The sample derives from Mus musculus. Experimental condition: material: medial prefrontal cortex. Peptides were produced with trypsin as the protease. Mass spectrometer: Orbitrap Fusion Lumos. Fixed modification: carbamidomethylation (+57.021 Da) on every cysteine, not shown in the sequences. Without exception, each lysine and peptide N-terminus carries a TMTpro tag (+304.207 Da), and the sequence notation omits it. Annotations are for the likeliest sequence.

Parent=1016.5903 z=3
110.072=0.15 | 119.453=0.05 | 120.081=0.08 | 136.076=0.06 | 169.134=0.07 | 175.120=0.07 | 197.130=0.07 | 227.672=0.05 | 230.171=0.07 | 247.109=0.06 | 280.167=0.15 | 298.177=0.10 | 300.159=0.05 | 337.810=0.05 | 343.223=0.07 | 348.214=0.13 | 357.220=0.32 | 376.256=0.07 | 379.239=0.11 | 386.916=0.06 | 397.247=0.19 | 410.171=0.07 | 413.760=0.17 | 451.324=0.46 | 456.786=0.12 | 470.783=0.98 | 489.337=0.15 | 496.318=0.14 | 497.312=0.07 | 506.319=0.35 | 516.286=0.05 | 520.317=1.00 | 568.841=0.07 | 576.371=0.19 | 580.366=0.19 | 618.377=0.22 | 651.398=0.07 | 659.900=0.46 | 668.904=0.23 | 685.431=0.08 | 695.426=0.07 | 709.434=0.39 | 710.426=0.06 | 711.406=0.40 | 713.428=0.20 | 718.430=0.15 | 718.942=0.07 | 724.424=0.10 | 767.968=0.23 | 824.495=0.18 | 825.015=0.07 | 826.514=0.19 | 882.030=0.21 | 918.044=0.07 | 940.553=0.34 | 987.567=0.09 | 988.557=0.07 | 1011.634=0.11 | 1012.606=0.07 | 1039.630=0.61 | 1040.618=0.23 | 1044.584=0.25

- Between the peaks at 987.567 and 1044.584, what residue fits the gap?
  Measured gap 57.017 versus residue mass 57.021: a match to glycine (G).

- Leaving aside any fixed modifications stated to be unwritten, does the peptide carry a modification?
  No modifications to list.

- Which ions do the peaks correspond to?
  520.317 → b7++
470.783 → b6++
1039.630 → b7
659.900 → b10-H2O++
451.324 → y1
711.406 → y3
709.434 → b11-H2O++
940.553 → b6
357.220 → b4++
1044.584 → y6
767.968 → b12++
668.904 → b10++
618.377 → b9++
882.030 → b14++
713.428 → b4
580.366 → y2
397.247 → internal VPVT
576.371 → b3
826.514 → b5
824.495 → y4
413.760 → b5++
718.430 → b11++
489.337 → b2
280.167 → internal PVT-H2O
110.072 → imm(H)
496.318 → internal PVTVV
348.214 → b4-H2O++
1011.634 → a7
298.177 → internal PVT
987.567 → y5
685.431 → a4
568.841 → b8++
197.130 → internal VP
169.134 → internal VP-CO
376.256 → b1
695.426 → b4-H2O
136.076 → imm(Y)
300.159 → internal LDA

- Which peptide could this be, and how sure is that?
  ALSHLNVPVTVVLDAAVGYIMEK 0.99

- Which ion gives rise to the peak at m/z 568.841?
  m/z 568.841: b8++, the first 8 residues (ALSHLNVP), charge 2+.